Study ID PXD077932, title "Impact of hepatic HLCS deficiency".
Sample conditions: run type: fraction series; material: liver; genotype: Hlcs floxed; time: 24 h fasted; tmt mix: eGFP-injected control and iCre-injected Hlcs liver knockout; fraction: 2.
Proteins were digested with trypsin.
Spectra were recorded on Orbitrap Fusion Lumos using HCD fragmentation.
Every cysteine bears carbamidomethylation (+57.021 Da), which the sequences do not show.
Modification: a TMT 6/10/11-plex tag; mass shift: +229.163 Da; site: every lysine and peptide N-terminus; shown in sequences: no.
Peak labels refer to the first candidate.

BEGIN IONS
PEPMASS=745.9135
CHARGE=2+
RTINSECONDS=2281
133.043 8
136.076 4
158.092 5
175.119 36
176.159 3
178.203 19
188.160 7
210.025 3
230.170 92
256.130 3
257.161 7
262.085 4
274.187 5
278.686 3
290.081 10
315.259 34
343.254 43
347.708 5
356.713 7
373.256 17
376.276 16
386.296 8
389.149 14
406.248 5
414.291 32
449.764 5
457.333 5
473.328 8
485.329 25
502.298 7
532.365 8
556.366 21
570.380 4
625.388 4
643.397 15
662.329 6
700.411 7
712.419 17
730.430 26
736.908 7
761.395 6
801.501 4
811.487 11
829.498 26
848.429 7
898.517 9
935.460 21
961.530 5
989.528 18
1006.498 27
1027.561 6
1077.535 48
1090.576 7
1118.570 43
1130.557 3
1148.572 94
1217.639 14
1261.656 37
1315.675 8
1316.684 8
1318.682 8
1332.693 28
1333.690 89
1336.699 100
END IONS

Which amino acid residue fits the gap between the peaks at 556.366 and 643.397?
The gap amounts to 87.031; the matching residue is serine (S) at residue mass 87.032.

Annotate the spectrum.
175.12 y1+ | 274.19 y2+ | 373.26 y3+ | 502.30 y4+ | 662.33 y5+ | 761.40 y6+ | 848.43 y7+ | 935.46 y8+ | 1006.50 y9+ | 1077.54 y10+ | 1148.57 y11+ | 343.25 b1+ | 414.29 b2+ | 485.33 b3+ | 556.37 b4+ | 643.40 b5+ | 730.43 b6+ | 829.50 b7+ | 989.53 b8+ | 1118.57 b9+ | 1217.64 b10+ | 158.09 y1-NH3+ | 257.16 y2-NH3+ | 1130.56 y11-H2O+ | 625.39 b5-H2O+ | 712.42 b6-H2O+ | 811.49 b7-H2O+ | 315.26 a1+ | 386.30 a2+ | 457.33 a3+ | 801.50 a7+ | 961.53 a8+ | 1090.58 a9+ | 736.91 p-H2O++ | 262.09 internal CE-CO | 290.08 internal CE | 389.15 internal VCE | 133.04 immonium C(cam) | 230.17 intact tag

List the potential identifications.
  LAAASSVCEVVR - 99%

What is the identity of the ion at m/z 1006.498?
At m/z 1006.498 the ion is y9+, which denotes the last 9 residues (ASSVCEVVR), charge 1+.

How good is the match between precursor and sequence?
The m/z should be 745.9136 in theory, so the error is -0.1 ppm.

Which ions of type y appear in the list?
y1, y2, y3, y4, y5, y6, y7, y8, y9, y10 and y11.